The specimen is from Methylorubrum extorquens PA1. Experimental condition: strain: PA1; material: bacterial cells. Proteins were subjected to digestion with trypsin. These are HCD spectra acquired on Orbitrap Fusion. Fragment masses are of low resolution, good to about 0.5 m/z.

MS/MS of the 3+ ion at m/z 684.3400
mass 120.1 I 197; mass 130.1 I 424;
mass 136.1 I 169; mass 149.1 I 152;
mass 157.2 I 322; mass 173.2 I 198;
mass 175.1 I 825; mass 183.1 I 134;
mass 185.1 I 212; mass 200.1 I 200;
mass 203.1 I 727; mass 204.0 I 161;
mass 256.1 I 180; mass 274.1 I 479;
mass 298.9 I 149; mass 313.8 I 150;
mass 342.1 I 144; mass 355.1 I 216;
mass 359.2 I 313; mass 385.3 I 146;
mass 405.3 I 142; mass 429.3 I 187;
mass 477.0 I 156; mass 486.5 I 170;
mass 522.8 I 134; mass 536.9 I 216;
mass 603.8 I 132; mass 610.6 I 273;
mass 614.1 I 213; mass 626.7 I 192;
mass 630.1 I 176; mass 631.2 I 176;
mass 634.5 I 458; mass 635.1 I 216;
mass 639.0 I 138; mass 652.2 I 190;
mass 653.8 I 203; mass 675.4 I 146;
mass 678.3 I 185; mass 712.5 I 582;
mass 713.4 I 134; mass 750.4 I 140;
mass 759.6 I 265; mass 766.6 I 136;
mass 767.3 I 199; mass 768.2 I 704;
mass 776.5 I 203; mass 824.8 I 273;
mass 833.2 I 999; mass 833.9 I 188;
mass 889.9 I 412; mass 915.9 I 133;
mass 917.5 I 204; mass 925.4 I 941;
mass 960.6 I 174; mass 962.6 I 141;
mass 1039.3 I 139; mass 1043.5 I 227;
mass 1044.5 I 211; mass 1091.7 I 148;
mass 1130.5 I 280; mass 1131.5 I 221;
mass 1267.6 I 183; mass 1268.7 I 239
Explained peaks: [(175.1, "y1 +R"), (1043.5, "y8"), (1130.5, "y9 +S"), (634.5, "y10^2 +H"), (712.5, "y12^2 +GV"), (776.5, "y13^2 +Q"), (833.2, "y14^2 +L"), (889.9, "y15^2 +I"), (925.4, "y16^2 +A"), (960.6, "y17^2 +A"), (203.1, "b2 +MA"), (274.1, "b3 +A"), (157.2, "y1-H2O"), (256.1, "b3-H2O"), (767.3, "y13-H2O^2 or b8-NH3"), (1267.6, "y10 or b12-H2O"), (678.3, "prec-H2O^3"), (120.1, "imm. F"), (136.1, "imm. Y"), (1131.5, "y9 13C")]
Interpretation: MAAILQGVHSNYDTDLFR, 0.99
Calculated monoisotopic mass: 2049.9942 Da
Precursor error: +1.9 ppm
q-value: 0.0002
Protein: Alanine--tRNA ligase (alaS, A9W5Y4)
Order taken from the database: G7-V8, N11-F17